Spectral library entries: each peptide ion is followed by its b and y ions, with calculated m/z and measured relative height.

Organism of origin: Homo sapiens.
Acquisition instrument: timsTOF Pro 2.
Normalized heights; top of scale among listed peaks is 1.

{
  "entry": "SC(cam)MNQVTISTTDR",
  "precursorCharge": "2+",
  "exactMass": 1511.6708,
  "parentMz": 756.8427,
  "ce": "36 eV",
  "mass": [248.070, 579.273, 621.212, 720.280, 793.405, 892.473, 1020.532],
  "int": [0.73, 1.00, 0.95, 0.57, 0.65, 0.84, 0.27],
  "ann": ["b2", "y5", "b5", "b6", "y7", "y8", "y9"]
}

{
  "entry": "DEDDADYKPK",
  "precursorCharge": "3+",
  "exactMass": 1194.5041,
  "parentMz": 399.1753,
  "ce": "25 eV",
  "mass": [244.166, 245.077, 268.166, 361.198, 372.261, 418.711, 475.131, 476.225, 525.207, 535.324, 540.746, 650.351, 661.195, 721.388, 836.415, 951.442],
  "int": [0.73, 0.90, 0.92, 0.55, 1.00, 0.50, 0.33, 0.59, 0.35, 0.59, 0.62, 0.76, 0.51, 0.35, 0.26, 0.14],
  "ann": ["y2", "b2", "y4++", "y6++", "y3", "y7++", "b4", "y8++", "b9++", "y4", "y9++", "y5", "b6", "y6", "y7", "y8"]
}

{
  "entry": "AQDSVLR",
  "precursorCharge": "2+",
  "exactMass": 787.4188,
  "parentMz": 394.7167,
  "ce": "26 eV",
  "mass": [288.203, 315.130, 387.271, 402.162, 474.303, 589.330, 717.389],
  "int": [0.13, 0.08, 0.12, 0.10, 0.32, 1.00, 0.14],
  "ann": ["y2", "b3", "y3", "b4", "y4", "y5", "y6"]
}

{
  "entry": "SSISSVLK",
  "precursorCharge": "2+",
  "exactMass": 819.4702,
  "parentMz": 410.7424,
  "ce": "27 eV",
  "mass": [359.265, 446.297, 533.329, 646.413, 733.445],
  "int": [0.57, 0.78, 1.00, 0.48, 0.52],
  "ann": ["y3", "y4", "y5", "y6", "y7"]
}

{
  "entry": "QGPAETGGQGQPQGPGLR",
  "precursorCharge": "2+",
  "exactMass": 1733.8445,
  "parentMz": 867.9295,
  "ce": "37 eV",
  "mass": [442.277, 584.267, 627.357, 724.410, 909.490, 1151.592],
  "int": [0.61, 0.76, 0.29, 0.63, 1.00, 0.29],
  "ann": ["y4", "b6", "y6", "y7", "y9", "y12"]
}

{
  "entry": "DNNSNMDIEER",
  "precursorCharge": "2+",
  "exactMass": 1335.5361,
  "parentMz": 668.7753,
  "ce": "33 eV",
  "mass": [230.077, 304.162, 433.204, 545.195, 546.288, 661.315, 676.236, 791.262, 792.356, 906.399, 993.431, 1107.474],
  "int": [1.00, 0.67, 0.45, 0.66, 0.64, 0.47, 0.34, 0.55, 0.64, 0.47, 0.81, 0.34],
  "ann": ["b2", "y2", "y3", "b5", "y4", "y5", "b6", "b7", "y6", "y7", "y8", "y9"]
}

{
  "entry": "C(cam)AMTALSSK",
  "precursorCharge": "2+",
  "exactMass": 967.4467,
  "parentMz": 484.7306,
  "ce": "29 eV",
  "mass": [232.075, 234.145, 321.177, 363.116, 434.261, 464.163, 505.298, 535.200, 606.346, 737.386, 808.423],
  "int": [0.27, 0.51, 1.00, 0.26, 0.56, 0.40, 0.74, 0.24, 0.77, 0.84, 0.60],
  "ann": ["b2", "y2", "y3", "b3", "y4", "b4", "y5", "b5", "y6", "y7", "y8"]
}